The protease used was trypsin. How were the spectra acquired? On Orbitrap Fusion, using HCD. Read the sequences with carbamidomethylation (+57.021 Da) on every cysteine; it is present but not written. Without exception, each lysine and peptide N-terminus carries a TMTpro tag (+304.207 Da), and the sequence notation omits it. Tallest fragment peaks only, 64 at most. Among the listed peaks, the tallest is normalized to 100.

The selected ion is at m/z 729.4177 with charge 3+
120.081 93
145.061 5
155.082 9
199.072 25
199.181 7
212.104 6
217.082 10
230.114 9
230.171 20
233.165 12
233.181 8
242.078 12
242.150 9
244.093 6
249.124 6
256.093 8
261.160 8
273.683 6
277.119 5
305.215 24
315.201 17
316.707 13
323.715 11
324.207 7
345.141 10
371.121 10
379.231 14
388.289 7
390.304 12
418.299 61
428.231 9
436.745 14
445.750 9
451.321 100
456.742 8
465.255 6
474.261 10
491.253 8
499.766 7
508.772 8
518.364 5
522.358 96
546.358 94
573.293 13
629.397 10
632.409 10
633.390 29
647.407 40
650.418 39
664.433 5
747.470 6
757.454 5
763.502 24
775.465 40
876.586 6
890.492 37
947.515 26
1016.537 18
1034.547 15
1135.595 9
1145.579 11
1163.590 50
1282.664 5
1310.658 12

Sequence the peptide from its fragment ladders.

For the precursor at m/z 729.4177 in charge state 3+, the neutral mass is 2185.231 Da.

y ladder, read from the C-terminal end, beginning with water plus a proton (19.018):
y1 451.321: +432.303 = K(+304.21)
y2 522.358: +71.037 = A
y3 650.418: +128.060 = Q
y4 763.502: +113.084 = L/I
y5 876.586: +113.084 = L/I
Spacing between the final y ion and MH+: 1309.65 = a gap of unknown composition

b series, N-terminal residue first, counted from a proton (1.007):
b1 418.299: +417.292 = L/I with the terminal +304.21
b2 546.358: +128.059 = Q
b3 647.407: +101.049 = T
b4 775.465: +128.058 = Q
b5 890.492: +115.027 = D
b6 947.515: +57.023 = G
b7 1034.547: +87.032 = S
b8 1163.590: +129.043 = E
b9 1310.658: +147.068 = F

The match is the peptide LQTQDGSEFLLQAK. Its calculated mass is 2185.224 Da. The steps do not tell L from I, so the letters chosen there are not shown by the ladders.

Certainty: 99%
Explained peaks:
y1	451.32
y2	522.36
b2	546.36
immonium F	120.08
b1	418.30
b8	1163.59
b4	775.47
b3	647.41
y3	650.42
b5	890.49
y3-NH3	633.39
b6	947.52
internal SE-H2O	199.07
whole tag	305.22
y4	763.50
b7-H2O	1016.54
b7	1034.55
internal FL-CO	233.17
a1	390.30
b9	1310.66
b8-H2O	1145.58
b3-H2O	629.40
internal SE	217.08
y3-H2O	632.41
internal TQD	345.14
internal LQ	242.15
a8	1135.60
internal QT	230.11
internal FL	261.16
internal QD	244.09
a4	747.47
internal EF-CO	249.12
y5	876.59
internal QT-H2O	212.10
internal EF	277.12
b4-H2O	757.45
a2	518.36
a9	1282.66
internal GS	145.06